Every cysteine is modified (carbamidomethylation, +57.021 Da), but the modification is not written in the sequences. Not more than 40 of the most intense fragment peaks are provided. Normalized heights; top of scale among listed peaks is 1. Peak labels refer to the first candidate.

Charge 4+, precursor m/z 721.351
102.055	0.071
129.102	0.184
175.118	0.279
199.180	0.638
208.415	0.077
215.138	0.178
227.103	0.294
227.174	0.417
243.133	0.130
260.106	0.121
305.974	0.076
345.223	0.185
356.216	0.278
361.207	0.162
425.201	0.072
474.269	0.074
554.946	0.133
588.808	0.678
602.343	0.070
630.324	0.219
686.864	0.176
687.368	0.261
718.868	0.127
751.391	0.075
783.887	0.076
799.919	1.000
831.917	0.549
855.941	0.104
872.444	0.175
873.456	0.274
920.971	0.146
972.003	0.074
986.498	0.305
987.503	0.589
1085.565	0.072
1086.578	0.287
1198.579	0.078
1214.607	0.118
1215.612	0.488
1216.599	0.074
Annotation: 102.055 imm. E, 175.118 y1, 260.106 b2, 361.207 y5^2, 554.946 y14^3, 588.808 y10^2, 686.864 y12-CH4SO^2, 687.368 y12-CH4SO^2 isotope, 718.868 y12^2, 799.919 y14-CH4SO^2, 831.917 y14^2
Putative IDs:
- VCKDM[+15.9949]NLTLEPEIM[+15.9949]PAATDNRYIR (fairly confident)
Backbone bonds with an ion: 6 of 23 | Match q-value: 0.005 | Source protein: Aminoacylase-1 (ACY1, Q03154) | Residues: 330-353 | Neutral mass: 2881.375 Da
Apparently also in the isolation window: LIEVNGQNVEGLR (2+), giving 227.174 b2, 345.223 y3, 356.216 b3, 474.269 y4, 986.498 y9, 1085.565 y10, 1214.607 y11

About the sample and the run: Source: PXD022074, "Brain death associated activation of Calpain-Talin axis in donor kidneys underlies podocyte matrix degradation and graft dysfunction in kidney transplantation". Sample: Homo sapiens. Experimental condition: run type: fraction series; material: kidney cortex biopsy, pooled; fraction: gel slice 15. Peptides were generated by digestion with trypsin. Measured on Q Exactive HF.